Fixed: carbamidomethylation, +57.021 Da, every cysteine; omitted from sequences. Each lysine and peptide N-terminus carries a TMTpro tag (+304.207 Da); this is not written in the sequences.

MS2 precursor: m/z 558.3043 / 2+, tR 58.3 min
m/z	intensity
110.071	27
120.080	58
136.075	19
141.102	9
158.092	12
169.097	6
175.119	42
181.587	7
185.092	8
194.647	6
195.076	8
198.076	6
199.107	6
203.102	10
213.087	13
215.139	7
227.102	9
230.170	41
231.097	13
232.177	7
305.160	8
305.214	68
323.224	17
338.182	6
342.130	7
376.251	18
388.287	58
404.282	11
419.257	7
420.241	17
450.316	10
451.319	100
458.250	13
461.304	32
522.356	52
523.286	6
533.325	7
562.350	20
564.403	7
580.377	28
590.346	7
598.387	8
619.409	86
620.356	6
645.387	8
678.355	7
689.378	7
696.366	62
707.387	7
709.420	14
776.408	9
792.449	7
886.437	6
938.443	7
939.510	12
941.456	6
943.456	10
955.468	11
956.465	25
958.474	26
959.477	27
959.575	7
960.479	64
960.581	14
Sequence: DLSSSFR
Certainty: 95%
Next best: nothing close
PTMs: only the fixed ones
Elemental formula: C42[13C]7H79N11[15N]2O16
Precursor mass error: -0.3 ppm
Share of listed intensity explained: 25%
Bonds covered: 5 of 6
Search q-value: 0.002
Protein match: MICAL-like protein 1 (Micall1, Q8BGT6)
Taxon: Mus musculus
Measured neutral mass: 1114.594 Da
Stretches of unproven order: S5-F6
Peak annotations: whole tag 305.21; y6 696.37; immonium F 120.08; y1 175.12; b1 420.24; y1-17 158.09; b5-18 776.41; y2-17 305.16; b4-18 689.38; b4 707.39; b2 533.33; y6-18 678.36; b3 620.36

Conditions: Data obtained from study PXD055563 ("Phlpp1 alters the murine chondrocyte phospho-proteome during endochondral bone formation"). The sample derives from Mus musculus. Recorded for this sample: material: chondrocytes; extract: total protein (unenriched); fraction: 03. Proteins were subjected to digestion with trypsin. Measured on Orbitrap Fusion Lumos.